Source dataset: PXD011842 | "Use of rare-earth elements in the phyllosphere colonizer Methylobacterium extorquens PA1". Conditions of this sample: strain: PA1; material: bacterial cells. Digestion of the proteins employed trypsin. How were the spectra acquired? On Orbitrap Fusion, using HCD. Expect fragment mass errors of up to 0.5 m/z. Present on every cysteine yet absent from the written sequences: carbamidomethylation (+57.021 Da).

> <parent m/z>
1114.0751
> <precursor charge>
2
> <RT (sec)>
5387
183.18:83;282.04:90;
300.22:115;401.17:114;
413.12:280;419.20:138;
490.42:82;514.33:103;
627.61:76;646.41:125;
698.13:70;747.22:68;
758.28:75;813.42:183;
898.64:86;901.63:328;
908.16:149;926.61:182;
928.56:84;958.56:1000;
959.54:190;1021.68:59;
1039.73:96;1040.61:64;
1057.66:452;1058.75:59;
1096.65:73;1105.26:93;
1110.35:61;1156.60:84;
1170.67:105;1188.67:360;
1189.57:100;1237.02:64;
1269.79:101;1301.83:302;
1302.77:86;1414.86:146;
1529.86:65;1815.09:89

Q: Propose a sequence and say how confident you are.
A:
- LPSDPSTDIIMVGPGTGVAPFR [99%]

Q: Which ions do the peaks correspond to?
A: 419.20: y3, 490.42: y4, 646.41: y6, 901.63: y9, 958.56: y10, 1057.66: y11, 1188.67: y12, 1301.83: y13, 1414.86: y14, 1529.86: y15, 1815.09: y18, 908.16: y18++, 413.12: b4, 813.42: b8, 926.61: b9, 1170.67: b11, 1269.79: b12, 1021.68: b10-H2O, 183.18: a2, 898.64: a9, 1039.73: b10 or y11-H2O, 1105.26: prec-H2O++, 959.54: y10 isotope, 1058.75: y11 isotope, 1189.57: y12 isotope, 1302.77: y13 isotope